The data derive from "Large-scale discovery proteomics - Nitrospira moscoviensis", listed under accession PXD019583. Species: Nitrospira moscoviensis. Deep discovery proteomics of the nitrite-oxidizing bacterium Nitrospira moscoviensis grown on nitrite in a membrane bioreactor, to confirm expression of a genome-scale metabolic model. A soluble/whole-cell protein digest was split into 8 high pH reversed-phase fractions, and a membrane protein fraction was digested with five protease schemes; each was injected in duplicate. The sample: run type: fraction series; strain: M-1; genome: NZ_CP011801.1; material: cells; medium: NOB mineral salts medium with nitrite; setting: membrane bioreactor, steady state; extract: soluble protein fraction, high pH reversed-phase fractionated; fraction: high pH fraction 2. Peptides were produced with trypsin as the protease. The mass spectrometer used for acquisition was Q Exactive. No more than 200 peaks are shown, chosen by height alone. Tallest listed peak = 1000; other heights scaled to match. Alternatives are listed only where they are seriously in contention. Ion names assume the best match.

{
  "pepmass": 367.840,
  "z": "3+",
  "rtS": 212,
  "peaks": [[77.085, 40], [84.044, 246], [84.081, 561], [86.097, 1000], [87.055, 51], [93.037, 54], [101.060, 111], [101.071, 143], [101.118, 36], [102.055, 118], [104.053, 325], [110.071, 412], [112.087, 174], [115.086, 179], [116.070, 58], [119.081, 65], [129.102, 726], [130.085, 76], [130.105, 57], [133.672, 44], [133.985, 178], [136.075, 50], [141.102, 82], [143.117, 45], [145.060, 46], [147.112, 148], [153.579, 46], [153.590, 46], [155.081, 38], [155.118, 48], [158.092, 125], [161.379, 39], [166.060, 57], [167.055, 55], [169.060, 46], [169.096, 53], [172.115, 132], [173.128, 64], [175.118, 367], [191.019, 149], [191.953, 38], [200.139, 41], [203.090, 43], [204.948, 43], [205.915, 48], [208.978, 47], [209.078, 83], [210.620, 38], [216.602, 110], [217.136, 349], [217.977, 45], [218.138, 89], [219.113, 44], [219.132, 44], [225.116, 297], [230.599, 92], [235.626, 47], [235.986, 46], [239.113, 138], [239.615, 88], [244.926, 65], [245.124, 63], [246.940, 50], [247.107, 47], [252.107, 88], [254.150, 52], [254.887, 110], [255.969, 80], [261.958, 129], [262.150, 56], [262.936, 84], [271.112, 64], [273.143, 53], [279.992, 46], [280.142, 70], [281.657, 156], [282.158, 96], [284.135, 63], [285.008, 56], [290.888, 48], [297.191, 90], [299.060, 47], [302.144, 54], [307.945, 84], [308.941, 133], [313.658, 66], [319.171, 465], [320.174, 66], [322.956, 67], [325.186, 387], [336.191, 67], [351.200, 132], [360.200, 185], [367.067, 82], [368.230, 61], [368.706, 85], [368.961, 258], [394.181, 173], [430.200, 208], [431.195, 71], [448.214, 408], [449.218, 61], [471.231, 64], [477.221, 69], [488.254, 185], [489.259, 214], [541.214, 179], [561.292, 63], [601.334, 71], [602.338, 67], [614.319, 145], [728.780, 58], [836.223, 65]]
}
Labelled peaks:
84.044 → imm(E-H2O)
86.097 → imm(L/I)
87.055 → imm(N)
102.055 → imm(E)
104.053 → imm(M)
110.071 → imm(H)
112.087 → imm(R-NH3)
115.086 → a2
158.092 → y1-NH3
175.118 → y1
245.124 → y2-NH3
262.150 → y2
271.112 → b5^2+
280.142 → b3
302.144 → y3-NH3
319.171 → y3
320.174 → y3 isotope
394.181 → b4
430.200 → y4-H2O
448.214 → y4
449.218 → y4 isotope
477.221 → b5-CH4SO
541.214 → b5
561.292 → y5
Peptide: AAHNM(ox)IEGSR (very high)
Modifications: oxidation on M5 | Formula: C43H72N16O16S | Theoretical neutral mass: 1100.5033 Da | Bond coverage: 7 of 9 | From protein: Phosphate transport regulator (NITMOv2_0712, A0A0K2G864) | Taxon: Nitrospira moscoviensis | Observed mass: 1100.498 Da | Residues whose order the peaks leave open: A1-H3